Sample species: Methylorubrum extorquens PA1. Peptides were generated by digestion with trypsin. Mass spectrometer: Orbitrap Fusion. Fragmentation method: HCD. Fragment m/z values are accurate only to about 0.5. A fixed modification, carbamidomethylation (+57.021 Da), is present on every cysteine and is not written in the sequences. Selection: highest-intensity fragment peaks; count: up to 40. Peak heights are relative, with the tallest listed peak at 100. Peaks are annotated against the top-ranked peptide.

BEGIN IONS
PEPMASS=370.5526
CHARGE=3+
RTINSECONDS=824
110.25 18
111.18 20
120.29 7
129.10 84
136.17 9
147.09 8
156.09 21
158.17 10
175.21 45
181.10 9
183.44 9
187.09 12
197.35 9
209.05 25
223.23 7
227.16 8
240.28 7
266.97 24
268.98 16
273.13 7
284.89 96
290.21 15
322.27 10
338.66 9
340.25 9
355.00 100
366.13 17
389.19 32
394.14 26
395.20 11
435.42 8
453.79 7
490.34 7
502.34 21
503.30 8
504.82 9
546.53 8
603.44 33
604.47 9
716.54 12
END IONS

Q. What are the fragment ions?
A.
immonium H: 110.25
b3²⁺: 129.10
a2 or y1-NH3: 158.17
y1: 175.21
b3-NH3: 240.28
y2-NH3: 273.13
y2: 290.21
y3: 389.19
b4: 394.14
y8-H2O²⁺: 453.79
b5-NH3: 490.34
y4: 502.34
y4 iso1: 503.30
y5: 603.44
y5 iso1: 604.47
y6: 716.54

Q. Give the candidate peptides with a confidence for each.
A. GKAHITLVDR, probability 0.99

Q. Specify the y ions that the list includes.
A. y1, y2, y3, y4, y5 and y6.

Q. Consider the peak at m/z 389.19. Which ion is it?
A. Ion y3 is the peak at m/z 389.19: the last 3 residues (VDR), charge 1+.

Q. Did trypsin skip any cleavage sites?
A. Total missed: 1 (after K2).

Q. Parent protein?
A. FAD-dependent oxidoreductase (BK022_00440, A0A1S1P5P6), residues 37 to 46 (shared; other genes: 1).